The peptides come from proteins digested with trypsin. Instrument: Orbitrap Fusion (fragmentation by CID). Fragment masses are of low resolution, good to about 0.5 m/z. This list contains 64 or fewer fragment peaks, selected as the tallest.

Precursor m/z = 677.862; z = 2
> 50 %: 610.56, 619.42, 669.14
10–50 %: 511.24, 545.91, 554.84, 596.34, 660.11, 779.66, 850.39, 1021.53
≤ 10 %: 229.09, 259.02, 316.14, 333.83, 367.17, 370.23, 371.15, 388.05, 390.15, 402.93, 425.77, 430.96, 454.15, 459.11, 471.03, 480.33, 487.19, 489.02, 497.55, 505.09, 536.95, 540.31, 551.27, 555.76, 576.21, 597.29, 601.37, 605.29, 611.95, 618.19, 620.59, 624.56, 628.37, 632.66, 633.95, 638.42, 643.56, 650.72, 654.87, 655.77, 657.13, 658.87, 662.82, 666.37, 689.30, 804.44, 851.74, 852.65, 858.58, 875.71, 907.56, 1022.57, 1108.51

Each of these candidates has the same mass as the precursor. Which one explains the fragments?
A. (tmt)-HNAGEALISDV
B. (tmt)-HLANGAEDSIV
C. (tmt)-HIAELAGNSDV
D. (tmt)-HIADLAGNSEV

D. Ion matches (b and y): 3 for A, 6 for B, 6 for C and 21 for D.

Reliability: 0.99
Peak identities:
| m/z | ion |
|---|---|
| 619.42 | b10 2+ |
| 669.14 | precursor-H2O 2+ |
| 554.84 | b9 2+ |
| 850.39 | b6 |
| 511.24 | b8 2+ |
| 779.66 | b5 |
| 545.91 | b9-H2O 2+ |
| 1021.53 | b8 |
| 666.37 | b4 |
| 505.09 | y5 |
| 907.56 | b7 |
| 551.27 | b3 |
| 576.21 | y6 |
| 804.44 | y8 |
| 1022.57 | b8 isotope |
| 689.30 | y7 |
| 638.42 | a4 |
| 229.09 | y2-H2O |
| 1108.51 | b9 |
| 487.19 | y5-H2O |
| 316.14 | y3-H2O |
| 367.17 | b1 |
| 480.33 | b2 |